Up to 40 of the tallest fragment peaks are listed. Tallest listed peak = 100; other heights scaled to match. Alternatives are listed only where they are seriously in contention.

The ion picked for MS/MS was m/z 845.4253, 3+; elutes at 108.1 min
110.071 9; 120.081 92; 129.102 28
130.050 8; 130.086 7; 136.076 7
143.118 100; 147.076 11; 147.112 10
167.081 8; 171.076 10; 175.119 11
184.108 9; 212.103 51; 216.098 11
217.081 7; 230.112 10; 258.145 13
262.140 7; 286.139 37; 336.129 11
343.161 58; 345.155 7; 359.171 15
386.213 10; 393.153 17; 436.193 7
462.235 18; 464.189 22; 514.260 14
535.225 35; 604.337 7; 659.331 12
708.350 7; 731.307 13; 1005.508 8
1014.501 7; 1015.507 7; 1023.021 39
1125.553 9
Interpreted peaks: imm(F) 120.081, a1 143.118, y1 175.119, internal PN-CO 184.108, internal PN 212.103, a2 258.145, b2 286.139, b3 343.161, y3 386.213, y5 659.331, y18++ 1023.021
Best match: [Carbamidomethyl]-LDGFPPGRPSPDNLNQIC[Carbamidomethyl]LPNR
Conf.: unlikely, 35%

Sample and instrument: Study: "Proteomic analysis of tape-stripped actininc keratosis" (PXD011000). The sample comes from Homo sapiens. The study evaluates tape stripping of the stratum corneum as a non-invasive way to profile the skin proteome in actinic keratosis. Tape strips from lesional and normal skin of five patients were analysed by label-free LC-MS/MS, each in two technical replicate injections. Sample details: material: skin stratum corneum (tape strip); clinical group: normal skin. Cleaved with trypsin. Spectra were acquired by HCD fragmentation; the instrument was Q Exactive.